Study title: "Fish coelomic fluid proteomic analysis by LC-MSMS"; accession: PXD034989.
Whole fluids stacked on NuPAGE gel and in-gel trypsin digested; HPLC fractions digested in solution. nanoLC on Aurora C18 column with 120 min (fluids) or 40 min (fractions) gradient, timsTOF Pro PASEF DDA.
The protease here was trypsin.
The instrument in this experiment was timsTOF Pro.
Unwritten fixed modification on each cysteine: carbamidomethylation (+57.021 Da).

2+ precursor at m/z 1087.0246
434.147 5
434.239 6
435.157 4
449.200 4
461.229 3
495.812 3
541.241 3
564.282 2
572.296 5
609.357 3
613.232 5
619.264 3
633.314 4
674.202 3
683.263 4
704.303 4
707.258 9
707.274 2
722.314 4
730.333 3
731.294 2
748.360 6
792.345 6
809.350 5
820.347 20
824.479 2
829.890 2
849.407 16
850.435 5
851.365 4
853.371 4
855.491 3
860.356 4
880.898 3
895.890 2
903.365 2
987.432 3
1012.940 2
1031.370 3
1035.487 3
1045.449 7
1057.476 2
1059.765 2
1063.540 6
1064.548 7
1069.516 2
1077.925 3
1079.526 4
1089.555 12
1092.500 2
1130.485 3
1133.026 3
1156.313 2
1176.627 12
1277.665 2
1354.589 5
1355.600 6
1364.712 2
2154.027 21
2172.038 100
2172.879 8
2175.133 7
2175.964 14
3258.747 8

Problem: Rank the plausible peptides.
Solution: DGLYSWSSTLTLTGQEWTK [almost certain]

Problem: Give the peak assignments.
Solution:
y3	434.24
b4	449.20
b6-18	704.30
b6	722.31
y6	748.36
b7	809.35
y7	849.41
y9	1063.54
y9 13C	1064.55
b10-18	1092.50
y10	1176.63
y11	1277.67
y12	1364.71